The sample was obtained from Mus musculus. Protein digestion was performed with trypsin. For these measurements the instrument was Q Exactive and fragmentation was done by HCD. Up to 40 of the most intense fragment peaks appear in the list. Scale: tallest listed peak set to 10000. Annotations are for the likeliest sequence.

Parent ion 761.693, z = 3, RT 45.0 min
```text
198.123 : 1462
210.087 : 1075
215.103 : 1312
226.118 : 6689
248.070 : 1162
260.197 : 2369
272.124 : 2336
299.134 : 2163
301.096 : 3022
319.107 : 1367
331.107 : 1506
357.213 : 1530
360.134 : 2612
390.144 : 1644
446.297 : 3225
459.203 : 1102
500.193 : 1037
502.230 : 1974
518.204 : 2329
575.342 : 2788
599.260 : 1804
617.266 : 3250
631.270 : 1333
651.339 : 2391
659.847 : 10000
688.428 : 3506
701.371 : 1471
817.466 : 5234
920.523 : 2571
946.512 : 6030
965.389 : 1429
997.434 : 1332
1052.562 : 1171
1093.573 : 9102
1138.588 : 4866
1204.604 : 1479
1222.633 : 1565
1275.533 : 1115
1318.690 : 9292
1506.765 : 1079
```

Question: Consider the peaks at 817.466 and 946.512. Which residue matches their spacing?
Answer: Taking the difference yields 129.046, in agreement with glutamate (E), residue mass 129.043.

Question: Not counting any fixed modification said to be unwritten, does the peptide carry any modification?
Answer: Yes. Modification list: carbamidomethylation on C3 and carbamidomethylation on C7.

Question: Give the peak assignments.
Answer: 260.20 (y2), 446.30 (y4), 575.34 (y5), 688.43 (y6), 817.47 (y7), 946.51 (y8), 1093.57 (y9), 1318.69 (y11), 659.85 (y11^2), 1506.77 (y13), 319.11 (b3), 390.14 (b4), 518.20 (b5), 617.27 (b6), 965.39 (b9), 1204.60 (y10-17), 651.34 (y11-17^2), 701.37 (y12-18^2), 301.10 (b3-18), 500.19 (b5-18), 599.26 (b6-18), 198.12 (int(PQ-28)), 226.12 (int(PQ)), 248.07 (int(C[+57.0215]S)), 360.13 (int(C[+57.0215]AQ)), 459.20 (int(C[+57.0215]AQV)), 502.23 (int(PQFE)), 631.27 (int(PQFEE))

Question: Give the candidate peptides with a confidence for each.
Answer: GTC[+57.0215]AQVC[+57.0215]STPQFEELESVLK [0.99]